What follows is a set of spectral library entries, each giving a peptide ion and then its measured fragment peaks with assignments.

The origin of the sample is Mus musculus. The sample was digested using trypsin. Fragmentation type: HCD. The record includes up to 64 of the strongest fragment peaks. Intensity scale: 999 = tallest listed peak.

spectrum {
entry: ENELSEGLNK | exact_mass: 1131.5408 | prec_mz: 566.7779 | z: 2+
- 129.102 281 "y1-H2O"
- 138.729 113
- 145.359 130
- 148.653 122
- 150.097 133
- 173.426 326
- 173.445 825
- 178.053 295
- 210.027 156
- 226.082 249 "b2-H2O"
- 244.130 183 "y2-NH3"
- 244.213 376
- 258.145 214
- 261.157 272 "y2"
- 274.100 212
- 338.098 199
- 355.124 240 "b3-H2O"
- 423.187 237
- 431.264 337 "y4"
- 531.551 149
- 557.267 197
- 647.337 999 "y6"
- 715.346 218
- 743.353 443
- 760.414 314 "y7"
- 828.440 280
- 856.436 202
- 889.463 254 "y8"
}
ID confidence: 0.99